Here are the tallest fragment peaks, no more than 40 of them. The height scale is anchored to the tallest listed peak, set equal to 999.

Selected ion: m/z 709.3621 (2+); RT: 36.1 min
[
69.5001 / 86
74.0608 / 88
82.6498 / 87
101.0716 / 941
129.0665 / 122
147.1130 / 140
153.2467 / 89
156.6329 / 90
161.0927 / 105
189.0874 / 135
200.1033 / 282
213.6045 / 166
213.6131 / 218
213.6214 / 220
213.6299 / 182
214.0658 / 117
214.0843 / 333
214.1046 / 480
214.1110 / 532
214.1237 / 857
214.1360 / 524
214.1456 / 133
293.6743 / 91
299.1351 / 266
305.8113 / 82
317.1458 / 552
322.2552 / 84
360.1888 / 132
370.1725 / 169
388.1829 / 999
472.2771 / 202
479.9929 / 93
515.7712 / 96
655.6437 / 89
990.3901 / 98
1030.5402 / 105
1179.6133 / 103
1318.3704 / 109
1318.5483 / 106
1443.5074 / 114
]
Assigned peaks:
147.11	y1+ +K
472.28	y4+ +PEV
1030.54	y10+
515.77	y10++
189.09	b2+ +TS
317.15	b3+ +Q
388.18	b4+ +A
299.14	b3-H2O+
370.17	b4-H2O+
74.06	a1+
161.09	a2+
360.19	a4+
101.07	imm Q
Peptide: TSQAPLSSSSPEVK
Confidence: 0.90
Mods: none | Elemental formula: C59H100N16O24 | Precursor error: +0.0 ppm | Intensity explained: 42% | Protein match: Esterase/lipase (CNAG_00648, J9VEL1) | Protein positions: 74-87 | Protein's organism: Cryptococcus neoformans

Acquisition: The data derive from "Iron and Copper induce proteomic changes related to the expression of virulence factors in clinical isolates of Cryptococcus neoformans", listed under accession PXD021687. Origin (species): Cryptococcus neoformans VNI. Proteolysis was carried out with trypsin. The spectra were recorded on Q Exactive HF.